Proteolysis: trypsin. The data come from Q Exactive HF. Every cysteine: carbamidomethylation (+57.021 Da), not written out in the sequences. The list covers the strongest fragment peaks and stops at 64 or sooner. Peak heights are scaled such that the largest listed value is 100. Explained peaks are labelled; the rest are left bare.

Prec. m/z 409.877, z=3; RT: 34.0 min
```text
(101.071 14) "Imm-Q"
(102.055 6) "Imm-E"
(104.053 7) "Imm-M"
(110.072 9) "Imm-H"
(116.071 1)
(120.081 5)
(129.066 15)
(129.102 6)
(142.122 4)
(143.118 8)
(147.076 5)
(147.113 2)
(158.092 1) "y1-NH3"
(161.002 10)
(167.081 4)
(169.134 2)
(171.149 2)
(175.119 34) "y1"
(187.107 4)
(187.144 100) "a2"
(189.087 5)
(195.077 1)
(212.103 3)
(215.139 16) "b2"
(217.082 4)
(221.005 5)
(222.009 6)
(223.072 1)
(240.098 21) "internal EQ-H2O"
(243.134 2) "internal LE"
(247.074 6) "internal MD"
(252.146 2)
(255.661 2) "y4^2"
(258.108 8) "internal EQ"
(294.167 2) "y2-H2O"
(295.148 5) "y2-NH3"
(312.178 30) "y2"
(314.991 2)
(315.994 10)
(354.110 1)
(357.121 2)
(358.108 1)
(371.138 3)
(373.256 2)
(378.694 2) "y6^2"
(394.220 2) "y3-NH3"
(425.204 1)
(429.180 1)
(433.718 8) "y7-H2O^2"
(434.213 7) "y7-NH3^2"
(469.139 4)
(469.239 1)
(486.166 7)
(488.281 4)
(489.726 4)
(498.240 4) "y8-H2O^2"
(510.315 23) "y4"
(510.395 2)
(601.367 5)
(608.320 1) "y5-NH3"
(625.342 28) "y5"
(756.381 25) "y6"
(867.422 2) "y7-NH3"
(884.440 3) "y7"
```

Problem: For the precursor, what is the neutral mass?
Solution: 1226.609 Da, obtained as 3 × (m/z − 1.00728).

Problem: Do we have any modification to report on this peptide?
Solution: None.

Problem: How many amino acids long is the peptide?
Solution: It contains 10 residues.

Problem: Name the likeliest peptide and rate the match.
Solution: {"TLEQMDVVHR": "99%"}

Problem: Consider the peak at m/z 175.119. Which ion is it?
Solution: mz=175.119; ion=y1; description=the last residue (R), charge 1+